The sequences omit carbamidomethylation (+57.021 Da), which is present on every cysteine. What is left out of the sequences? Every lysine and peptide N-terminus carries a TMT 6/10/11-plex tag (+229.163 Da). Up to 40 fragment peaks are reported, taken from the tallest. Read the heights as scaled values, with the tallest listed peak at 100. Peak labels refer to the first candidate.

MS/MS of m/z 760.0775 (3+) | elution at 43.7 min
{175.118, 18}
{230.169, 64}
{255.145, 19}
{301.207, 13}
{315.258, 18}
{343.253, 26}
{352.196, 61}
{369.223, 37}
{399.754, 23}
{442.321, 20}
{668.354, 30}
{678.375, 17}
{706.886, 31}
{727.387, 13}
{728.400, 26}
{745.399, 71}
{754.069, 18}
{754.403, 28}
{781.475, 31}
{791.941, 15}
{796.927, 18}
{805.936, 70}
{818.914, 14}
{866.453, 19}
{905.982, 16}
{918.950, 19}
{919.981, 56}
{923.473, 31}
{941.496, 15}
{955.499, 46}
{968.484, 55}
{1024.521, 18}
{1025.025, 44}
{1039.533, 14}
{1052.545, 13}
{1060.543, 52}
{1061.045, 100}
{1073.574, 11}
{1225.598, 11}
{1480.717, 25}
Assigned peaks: y1 +R at 175.118, y3 +PP at 369.223, y6 +PMA at 668.354, y8 +PT at 866.453, y9 +G at 923.473, y10 +T at 1024.521, y12 +NS at 1225.598, y15 +PGT at 1480.717, y16 2+ +R at 818.914, y18 2+ +AE at 918.950, y19 2+ +V at 968.484, b1 +I at 343.253, b2 +V at 442.321, b5 2+ +AER at 399.754, b11 2+ at 678.375, b12 2+ +G at 706.886, b14 2+ +PT at 805.936, b16 2+ +PM at 919.981, b17 2+ +A at 955.499, b19 2+ +PP at 1052.545, y2-NH3 at 255.145, y3-NH3 at 352.196, b5-NH3 at 781.475, b14-H2O 2+ at 796.927, a1 at 315.258, p-H2O 3+ at 754.069, p-NH3 3+ at 754.403, whole tag at 230.169
Likeliest peptide: IVAERPGTNSTGPTPMAPPR 0.99
Molecular formula: C95[13C]4H165N28[15N]O30S; Calculated mass: 2277.2102 Da; Mass error: +0.2 ppm; Intensity explained: 68%; Bonds covered: 12 of 19; Residues the ladder does not order: A3-E4, P6-T8, N9-S10, P13-T14, P15-M16

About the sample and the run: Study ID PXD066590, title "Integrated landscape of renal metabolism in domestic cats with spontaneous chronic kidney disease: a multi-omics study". The sample was taken from Felis catus. Recorded for this sample: material: kidney cortex. The protease used was trypsin. The peptides were measured on Orbitrap Fusion Lumos.